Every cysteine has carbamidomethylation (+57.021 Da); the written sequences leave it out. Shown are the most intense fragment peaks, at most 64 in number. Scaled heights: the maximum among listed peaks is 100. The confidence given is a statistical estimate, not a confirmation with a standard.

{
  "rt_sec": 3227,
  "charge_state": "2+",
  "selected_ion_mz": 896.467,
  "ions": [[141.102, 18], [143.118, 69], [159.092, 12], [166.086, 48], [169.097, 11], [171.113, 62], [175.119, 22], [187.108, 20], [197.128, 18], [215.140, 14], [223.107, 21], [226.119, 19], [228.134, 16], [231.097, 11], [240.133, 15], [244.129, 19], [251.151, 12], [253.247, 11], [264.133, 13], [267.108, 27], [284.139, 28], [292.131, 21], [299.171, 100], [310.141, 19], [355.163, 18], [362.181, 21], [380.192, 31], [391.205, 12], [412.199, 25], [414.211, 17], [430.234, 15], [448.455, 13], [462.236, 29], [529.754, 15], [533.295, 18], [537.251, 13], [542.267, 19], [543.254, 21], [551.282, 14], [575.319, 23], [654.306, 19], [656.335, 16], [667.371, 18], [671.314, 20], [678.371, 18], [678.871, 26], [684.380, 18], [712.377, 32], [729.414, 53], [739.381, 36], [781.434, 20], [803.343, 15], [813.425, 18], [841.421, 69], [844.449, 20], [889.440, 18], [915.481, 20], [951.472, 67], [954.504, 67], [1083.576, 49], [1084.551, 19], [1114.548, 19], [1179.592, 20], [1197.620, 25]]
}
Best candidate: AVQYLHEIKDSVVSGF [0.99]
Modifications: none | Explained intensity: 47% | Backbone bonds with an ion: 11 of 15 | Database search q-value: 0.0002 | Source protein: Elongation factor 2 (MMYC01_204380, A0A175W8E2) | Protein's organism: Madurella mycetomatis | Specificity: one end was not made by the enzyme | Residues the ladder does not order: A1-V2, K9-D10, S11-V13
Explained peaks: 143.118 (a(2)); 166.086 (y(1)); 171.113 (b(2)); 223.107 (y(2)); 226.119 (int. VSG-H2O); 244.129 (int. VSG); 292.131 (y(3)-H2O); 299.171 (b(3)); 310.141 (y(3)); 362.181 (int. LHE-H2O); 380.192 (int. LHE); 414.211 (int. YLH); 462.236 (b(4)); 533.295 (b(9)-NH3++); 543.254 (int. YLHE); 575.319 (b(5)); 684.380 (a(6)); 712.377 (b(6)); 813.425 (a(7)); 841.421 (b(7)); 954.504 (b(8)); 1197.620 (b(10))

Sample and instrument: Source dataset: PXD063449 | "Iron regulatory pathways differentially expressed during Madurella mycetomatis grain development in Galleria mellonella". Sample species: Madurella mycetomatis. The sample: strain: MM55; material: mycelia; treatment: iron limitation; time: 7 days; medium: iron-deplete yeast nitrogen base with glucose and glutamine, pH 6.5; extract: SDS lysate, FASP tryptic digest. Proteolysis was carried out with trypsin. Spectra from Q Exactive, fragmentation method HCD.